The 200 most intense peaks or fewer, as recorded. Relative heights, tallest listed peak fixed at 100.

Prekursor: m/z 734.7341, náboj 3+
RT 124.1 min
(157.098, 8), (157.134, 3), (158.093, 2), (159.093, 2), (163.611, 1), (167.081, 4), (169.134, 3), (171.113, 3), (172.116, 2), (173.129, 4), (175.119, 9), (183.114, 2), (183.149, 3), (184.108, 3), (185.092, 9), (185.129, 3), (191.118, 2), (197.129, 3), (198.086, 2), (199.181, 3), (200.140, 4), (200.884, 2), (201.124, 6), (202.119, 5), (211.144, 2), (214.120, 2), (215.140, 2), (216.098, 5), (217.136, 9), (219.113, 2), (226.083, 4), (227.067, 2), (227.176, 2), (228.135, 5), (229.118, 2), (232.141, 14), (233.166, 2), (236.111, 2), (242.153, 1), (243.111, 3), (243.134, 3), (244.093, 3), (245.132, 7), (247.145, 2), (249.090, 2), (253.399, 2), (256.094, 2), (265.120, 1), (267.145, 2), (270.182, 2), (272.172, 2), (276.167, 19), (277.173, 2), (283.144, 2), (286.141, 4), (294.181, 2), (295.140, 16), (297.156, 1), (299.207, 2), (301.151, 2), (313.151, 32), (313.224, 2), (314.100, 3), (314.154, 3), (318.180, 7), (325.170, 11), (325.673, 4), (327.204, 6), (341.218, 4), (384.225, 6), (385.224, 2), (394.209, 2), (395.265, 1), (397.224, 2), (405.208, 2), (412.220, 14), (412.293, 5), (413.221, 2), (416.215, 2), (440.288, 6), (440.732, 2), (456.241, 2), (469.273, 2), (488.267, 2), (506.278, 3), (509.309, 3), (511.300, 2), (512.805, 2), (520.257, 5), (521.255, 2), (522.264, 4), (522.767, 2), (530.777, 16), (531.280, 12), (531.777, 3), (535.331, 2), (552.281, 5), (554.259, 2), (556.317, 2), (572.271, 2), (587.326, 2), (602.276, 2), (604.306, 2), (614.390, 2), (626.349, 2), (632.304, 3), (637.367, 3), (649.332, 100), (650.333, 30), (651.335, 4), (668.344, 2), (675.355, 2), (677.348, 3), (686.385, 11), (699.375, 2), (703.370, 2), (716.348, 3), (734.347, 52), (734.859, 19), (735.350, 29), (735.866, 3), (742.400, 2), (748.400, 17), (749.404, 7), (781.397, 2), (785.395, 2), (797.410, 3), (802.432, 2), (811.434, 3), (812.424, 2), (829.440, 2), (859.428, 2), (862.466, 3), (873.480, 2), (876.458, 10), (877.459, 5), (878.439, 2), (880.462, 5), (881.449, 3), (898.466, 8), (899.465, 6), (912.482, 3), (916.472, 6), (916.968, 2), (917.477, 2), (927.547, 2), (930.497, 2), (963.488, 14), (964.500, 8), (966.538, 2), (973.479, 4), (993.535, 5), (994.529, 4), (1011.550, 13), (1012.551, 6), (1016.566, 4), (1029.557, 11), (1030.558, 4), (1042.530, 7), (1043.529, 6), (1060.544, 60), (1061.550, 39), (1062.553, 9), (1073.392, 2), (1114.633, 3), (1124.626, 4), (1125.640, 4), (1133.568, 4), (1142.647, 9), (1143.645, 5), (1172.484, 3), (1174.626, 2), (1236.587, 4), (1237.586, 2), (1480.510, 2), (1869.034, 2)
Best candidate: VGLGISQSSSLLPSQVPFETR [99%]
Modified residues: none
Molecular formula: C97H160N26O32
Theoretical neutral mass: 2201.1692 Da
Precursor mass error: +5.1 ppm
Source protein: Phosphatidylinositol-3,5-bisphosphate 3-phosphatase MTMR3 (Mtmr3, Q8K296)
Position in protein: 816-836
Neutral mass: 2201.180 Da
Residues the ladder does not order: V1-G2, S6-S9
Marked peaks:
b2: 157.10
y1-NH3: 158.09
int. PS-H2O: 167.08
int. VP-CO: 169.13
int. GL: 171.11
int. IS-CO: 173.13
y1: 175.12
int. IS-H2O: 183.11
int. LP-CO: 183.15
int. PS: 185.09
int. VP: 197.13
int. SQ-H2O: 198.09
int. LL-CO: 199.18
int. QV-CO: 200.14
int. IS: 201.12
int. LP: 211.14
int. SQ: 216.10
int. LL: 227.18
int. QV: 228.14
b3: 270.18
y2: 276.17
y2 iso1: 277.17
int. PSQ-H2O: 295.14
a4: 299.21
int. PSQ: 313.15
int. PSQ iso1: 314.15
y5²⁺: 325.17
y5²⁺ iso1: 325.67
b4: 327.20
int. GLGI: 341.22
y3: 405.21
int. PSQV: 412.22
a5: 412.29
int. PSQV iso1: 413.22
int. ISQS: 416.22
b5: 440.29
b6-H2O: 509.31
y9-NH3²⁺: 522.26
y9-NH3²⁺ iso1: 522.77
y9²⁺: 530.78
y9²⁺ iso1: 531.28
y9²⁺ iso2: 531.78
y4: 552.28
y5-NH3: 632.30
b7-H2O: 637.37
y5: 649.33
y5 iso1: 650.33
y5 iso2: 651.34
y6: 748.40
y6 iso1: 749.40
b9-H2O: 811.43
b9-NH3: 812.42
b9: 829.44
y7-NH3: 859.43
y7: 876.46
y7 iso1: 877.46
b10-H2O: 898.47
b10-H2O iso1: 899.47
b10: 916.47
b10 iso1: 917.48
y8: 963.49
y8 iso1: 964.50
b11-H2O: 1011.55
b11-H2O iso1: 1012.55
b11: 1029.56
b11 iso1: 1030.56
y9-H2O: 1042.53
y9-H2O iso1: 1043.53
y9: 1060.54
y9 iso1: 1061.55
y9 iso2: 1062.55
b12-H2O: 1124.63
b12: 1142.65
b12 iso1: 1143.65

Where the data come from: The sample originates from Mus musculus. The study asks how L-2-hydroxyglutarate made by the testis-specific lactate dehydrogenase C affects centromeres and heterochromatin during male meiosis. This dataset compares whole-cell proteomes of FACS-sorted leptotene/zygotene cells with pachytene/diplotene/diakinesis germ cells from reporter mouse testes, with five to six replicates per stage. Protease for the digest: trypsin. Acquisition: HCD on Q Exactive Plus.